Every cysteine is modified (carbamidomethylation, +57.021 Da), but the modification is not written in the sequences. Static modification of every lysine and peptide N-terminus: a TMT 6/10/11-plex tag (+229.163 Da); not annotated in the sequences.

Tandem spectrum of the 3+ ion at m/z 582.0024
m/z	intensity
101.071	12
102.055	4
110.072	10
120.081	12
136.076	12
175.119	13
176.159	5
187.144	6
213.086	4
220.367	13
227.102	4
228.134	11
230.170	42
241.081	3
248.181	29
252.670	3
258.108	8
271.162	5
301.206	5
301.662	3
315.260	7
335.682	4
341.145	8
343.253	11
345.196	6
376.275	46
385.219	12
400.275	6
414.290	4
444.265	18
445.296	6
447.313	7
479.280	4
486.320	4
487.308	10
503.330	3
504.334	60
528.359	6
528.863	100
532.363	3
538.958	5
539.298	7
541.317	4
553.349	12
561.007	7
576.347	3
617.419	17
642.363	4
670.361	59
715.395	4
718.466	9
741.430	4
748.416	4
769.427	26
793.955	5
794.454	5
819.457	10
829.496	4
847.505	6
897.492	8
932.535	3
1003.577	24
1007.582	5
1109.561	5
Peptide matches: {"DVPEVQETIQK": "very strong, 99%"}
Mods: only the fixed ones
Chemical formula: C71[13C]8H132N16[15N]2O25
Explained intensity: 46%
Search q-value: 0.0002
Protein: Phosphoenolpyruvate synthase (DQK91_06945, A0A6P1ZK04)
Location: 794-804
Taxon: Oceanidesulfovibrio marinus
Neutral mass: 1742.985 Da
Fragment matches: 101.07 -> immonium Q, 102.06 -> immonium E, 230.17 -> tag ion, 252.67 -> y2++, 345.20 -> b1, 376.28 -> y1, 444.27 -> b2, 479.28 -> y6-H2O++, 486.32 -> y2-H2O, 487.31 -> y2-NH3, 504.33 -> y2, 541.32 -> b3, 617.42 -> y3, 642.36 -> a4, 670.36 -> b4, 718.47 -> y4, 741.43 -> a5, 769.43 -> b5, 829.50 -> y5-H2O, 847.51 -> y5, 897.49 -> b6, 1109.56 -> b8-H2O

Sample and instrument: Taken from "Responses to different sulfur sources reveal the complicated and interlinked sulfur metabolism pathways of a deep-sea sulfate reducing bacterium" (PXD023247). The material is from Oceanidesulfovibrio marinus. Sample conditions: run type: fraction series; strain: CS1; material: cells. Proteolysis: trypsin. Measured on Q Exactive Plus (HCD).